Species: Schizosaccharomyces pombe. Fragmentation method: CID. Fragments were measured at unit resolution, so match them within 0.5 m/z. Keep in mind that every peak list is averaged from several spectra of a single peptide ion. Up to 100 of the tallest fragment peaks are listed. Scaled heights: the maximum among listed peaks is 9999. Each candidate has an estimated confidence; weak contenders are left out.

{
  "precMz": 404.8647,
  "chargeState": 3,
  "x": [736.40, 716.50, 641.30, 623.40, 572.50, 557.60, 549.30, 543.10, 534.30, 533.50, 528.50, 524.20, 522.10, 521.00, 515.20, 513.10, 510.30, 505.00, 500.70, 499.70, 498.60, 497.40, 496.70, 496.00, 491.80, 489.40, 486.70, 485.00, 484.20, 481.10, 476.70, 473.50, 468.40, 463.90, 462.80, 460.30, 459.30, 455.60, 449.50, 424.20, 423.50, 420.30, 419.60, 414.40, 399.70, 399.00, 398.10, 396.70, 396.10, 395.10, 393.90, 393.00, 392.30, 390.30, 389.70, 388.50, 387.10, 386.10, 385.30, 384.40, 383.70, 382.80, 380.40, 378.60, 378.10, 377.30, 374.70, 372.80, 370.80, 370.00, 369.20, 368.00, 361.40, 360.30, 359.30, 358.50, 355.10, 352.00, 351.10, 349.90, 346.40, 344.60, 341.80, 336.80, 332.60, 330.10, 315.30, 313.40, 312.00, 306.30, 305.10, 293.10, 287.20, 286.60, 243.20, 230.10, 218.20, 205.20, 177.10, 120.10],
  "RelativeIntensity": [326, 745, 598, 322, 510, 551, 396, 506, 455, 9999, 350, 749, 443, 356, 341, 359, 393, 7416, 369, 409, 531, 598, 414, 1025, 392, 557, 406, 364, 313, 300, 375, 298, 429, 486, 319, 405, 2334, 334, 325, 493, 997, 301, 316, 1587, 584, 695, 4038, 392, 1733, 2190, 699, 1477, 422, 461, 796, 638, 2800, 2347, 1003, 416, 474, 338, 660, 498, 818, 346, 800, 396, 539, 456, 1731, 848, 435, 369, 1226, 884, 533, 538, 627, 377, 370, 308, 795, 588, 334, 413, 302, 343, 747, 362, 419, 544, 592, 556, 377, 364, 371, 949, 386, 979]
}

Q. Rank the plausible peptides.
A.
1. FGYEGSIFHR (confidence 99%)

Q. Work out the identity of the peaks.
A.
459.30	y3
358.50	y6²⁺
423.50	y7²⁺
505.00	y8²⁺
533.50	y9²⁺
205.20	b2
368.00	b3
378.10	b7²⁺
414.40	y7-H2O²⁺
120.10	imm(F)
460.30	y3 M+1

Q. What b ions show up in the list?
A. b2, b3 and b7.